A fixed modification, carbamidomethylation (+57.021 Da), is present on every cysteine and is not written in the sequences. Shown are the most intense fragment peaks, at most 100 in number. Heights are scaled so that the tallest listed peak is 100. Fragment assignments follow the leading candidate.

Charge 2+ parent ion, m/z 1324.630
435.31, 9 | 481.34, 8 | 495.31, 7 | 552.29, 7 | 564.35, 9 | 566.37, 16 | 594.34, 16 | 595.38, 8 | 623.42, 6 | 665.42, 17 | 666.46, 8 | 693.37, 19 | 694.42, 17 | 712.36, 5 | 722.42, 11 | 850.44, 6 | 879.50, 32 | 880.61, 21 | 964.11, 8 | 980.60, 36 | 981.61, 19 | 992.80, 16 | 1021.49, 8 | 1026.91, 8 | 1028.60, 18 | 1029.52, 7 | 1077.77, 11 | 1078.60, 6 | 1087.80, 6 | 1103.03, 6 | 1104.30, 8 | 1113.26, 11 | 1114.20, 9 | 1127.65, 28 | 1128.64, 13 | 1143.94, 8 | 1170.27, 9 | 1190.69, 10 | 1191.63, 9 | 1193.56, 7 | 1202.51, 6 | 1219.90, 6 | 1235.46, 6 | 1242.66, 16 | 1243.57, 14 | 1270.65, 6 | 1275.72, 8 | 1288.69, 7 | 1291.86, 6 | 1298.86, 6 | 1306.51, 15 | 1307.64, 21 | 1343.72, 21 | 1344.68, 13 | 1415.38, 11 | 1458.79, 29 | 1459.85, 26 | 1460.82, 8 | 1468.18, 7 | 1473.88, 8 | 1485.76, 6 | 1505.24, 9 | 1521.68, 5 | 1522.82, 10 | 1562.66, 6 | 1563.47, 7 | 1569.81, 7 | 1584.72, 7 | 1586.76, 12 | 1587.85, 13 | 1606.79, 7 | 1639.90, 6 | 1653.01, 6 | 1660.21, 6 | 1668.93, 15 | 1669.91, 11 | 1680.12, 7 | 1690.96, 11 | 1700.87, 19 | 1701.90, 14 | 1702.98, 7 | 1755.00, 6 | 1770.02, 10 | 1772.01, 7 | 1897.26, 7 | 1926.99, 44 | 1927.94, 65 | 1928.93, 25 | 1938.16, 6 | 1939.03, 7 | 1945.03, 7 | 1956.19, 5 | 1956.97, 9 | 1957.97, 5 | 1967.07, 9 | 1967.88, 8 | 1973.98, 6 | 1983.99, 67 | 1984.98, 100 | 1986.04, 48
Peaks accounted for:
y3 +FIR: 435.31
y4 +E: 564.35
y5 +E: 693.37
y6 +W: 879.50
y7 +T: 980.60
y8 +F: 1127.65
y9 +D: 1242.66
y10 +T: 1343.72
y11 +D: 1458.79
y12 +Q: 1586.76
y13 +N: 1700.87
y15 +PE: 1926.99
y15++: 964.11
y16 +G: 1983.99
y16++: 992.80
y18++ +VA: 1077.77
y19++ +A: 1113.26
b4: 495.31
b5 +V: 594.34
b6 +A: 665.42
b7 +G: 722.42
b11: 1190.69
b14 +DTD: 1521.68
b15 +F: 1668.93
b16 +T: 1770.02
y12-NH3: 1569.81
b12-NH3: 1288.69
a5: 566.37
a17: 1927.94
b5 13C: 595.38
b6 13C: 666.46
y6 13C: 880.61
y7 13C: 981.61
y8 13C: 1128.64
b11 13C: 1191.63
y9 13C: 1243.57
y10 13C: 1344.68
y11 13C: 1459.85
y12 13C: 1587.85
b15 13C: 1669.91
y13 13C: 1701.90
y16 13C: 1984.98
Hits:
1) YFIAVAGPENQDTDFTWEEFIR (90%)
Modified residues: none
Elemental formula: C123H170N28O38
Theoretical neutral mass: 2647.2231 Da
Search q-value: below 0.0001
Protein: Methionine--tRNA ligase (metG, U1EWJ4)
Residues: 374-395
Measured neutral mass: 2647.245 Da
Order not shown by the fragments: Y1-I3, P8-E9, F20-R22

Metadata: The origin of the sample is Cutibacterium granulosum DSM 20700. Enzymatic digestion was performed using trypsin. MS/MS on Orbitrap Fusion Lumos, fragmentation by CID. The fragment scans are low resolution (about ±0.5 m/z).